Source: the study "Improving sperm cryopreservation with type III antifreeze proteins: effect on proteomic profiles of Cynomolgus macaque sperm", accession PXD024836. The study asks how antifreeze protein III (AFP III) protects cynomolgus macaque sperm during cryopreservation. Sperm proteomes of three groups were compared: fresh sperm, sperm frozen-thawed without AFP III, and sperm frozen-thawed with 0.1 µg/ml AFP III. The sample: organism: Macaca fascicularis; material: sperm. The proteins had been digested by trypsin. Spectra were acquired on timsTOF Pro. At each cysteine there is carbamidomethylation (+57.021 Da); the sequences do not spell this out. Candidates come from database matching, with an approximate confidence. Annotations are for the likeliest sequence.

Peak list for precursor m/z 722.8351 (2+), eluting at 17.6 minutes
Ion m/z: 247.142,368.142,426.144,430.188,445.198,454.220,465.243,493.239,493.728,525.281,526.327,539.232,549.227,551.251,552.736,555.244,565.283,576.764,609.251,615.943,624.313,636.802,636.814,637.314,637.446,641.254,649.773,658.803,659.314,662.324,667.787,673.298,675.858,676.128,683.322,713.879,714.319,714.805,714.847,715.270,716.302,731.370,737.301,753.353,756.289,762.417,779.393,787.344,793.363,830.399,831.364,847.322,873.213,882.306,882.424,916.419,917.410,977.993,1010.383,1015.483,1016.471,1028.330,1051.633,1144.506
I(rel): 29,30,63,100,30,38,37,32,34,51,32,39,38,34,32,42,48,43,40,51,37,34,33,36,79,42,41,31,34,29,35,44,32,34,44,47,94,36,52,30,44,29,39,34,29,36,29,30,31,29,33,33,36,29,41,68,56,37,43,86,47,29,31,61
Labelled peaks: 430.188 -> b4+, 493.239 -> y4-NH3+, 624.313 -> y5+, 636.814 -> y10++, 637.314 -> y10++ iso1, 714.319 -> p-NH3++, 916.419 -> y7+, 917.410 -> b8-H2O+, 1015.483 -> y8+, 1144.506 -> y9+
Possible sequences:
  GDKEVEYNTSFR (confidence 0.60)